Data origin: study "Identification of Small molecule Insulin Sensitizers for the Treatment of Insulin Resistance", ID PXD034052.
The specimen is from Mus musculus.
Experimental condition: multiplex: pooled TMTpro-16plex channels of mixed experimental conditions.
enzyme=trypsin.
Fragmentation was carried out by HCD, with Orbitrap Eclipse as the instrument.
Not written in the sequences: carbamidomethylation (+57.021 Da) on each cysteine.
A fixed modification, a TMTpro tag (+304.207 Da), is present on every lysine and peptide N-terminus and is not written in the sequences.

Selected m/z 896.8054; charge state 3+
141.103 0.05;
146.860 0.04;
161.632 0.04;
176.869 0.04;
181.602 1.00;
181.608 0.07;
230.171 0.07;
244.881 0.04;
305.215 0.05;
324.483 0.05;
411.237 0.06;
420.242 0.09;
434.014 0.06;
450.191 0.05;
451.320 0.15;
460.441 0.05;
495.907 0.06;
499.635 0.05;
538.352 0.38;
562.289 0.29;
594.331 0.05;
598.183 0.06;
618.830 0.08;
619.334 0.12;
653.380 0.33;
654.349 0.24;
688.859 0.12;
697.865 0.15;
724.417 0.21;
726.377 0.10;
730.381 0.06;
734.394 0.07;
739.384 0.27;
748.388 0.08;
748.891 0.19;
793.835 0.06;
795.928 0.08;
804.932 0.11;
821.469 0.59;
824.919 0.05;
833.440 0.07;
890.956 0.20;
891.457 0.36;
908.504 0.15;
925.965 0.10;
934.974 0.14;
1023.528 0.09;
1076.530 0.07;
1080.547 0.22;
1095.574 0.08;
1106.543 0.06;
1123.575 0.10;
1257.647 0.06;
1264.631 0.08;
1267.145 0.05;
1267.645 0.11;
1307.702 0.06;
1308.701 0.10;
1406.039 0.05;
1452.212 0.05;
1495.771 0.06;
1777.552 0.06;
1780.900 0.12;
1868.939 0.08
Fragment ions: 451.320 = y(1); 538.352 = y(2); 653.380 = y(3); 724.417 = y(4); 821.469 = y(5); 411.237 = y(5)++; 908.504 = y(6); 1023.528 = y(7); 1080.547 = y(8); 891.457 = y(15)++; 420.242 = b(1); 1123.575 = b(7); 562.289 = b(7)++; 618.830 = b(8)++; 1307.702 = b(9); 654.349 = b(9)++; 697.865 = b(10)++; 1495.771 = b(11); 748.388 = b(11)++; 804.932 = b(12)++; 833.440 = b(13)++; 1780.900 = b(14); 890.956 = b(14)++; 1106.543 = b(7)-NH3; 688.859 = b(10)-H2O++; 739.384 = b(11)-H2O++; 795.928 = b(12)-H2O++; 925.965 = b(15)-NH3++; 1095.574 = a(7); 305.215 = intact tag; 619.334 = b(8)++ 13C
Matches: {"DRPSFSEIASTLGDSPADSK": "99%"}
Modifications: only the fixed ones; Formula: C103[13C]14H188N26[15N]4O41; Theoretical neutral mass: 2687.3899 Da; Error: +1.6 ppm; Intensity explained: 61%; Backbone bonds with an ion: 15 of 19; From protein: Inactive tyrosine-protein kinase 7 (Ptk7, Q8BKG3); Residues: 1042-1061; Neutral mass: 2687.394 Da; Order not shown by the fragments: R2-F5, S6-E7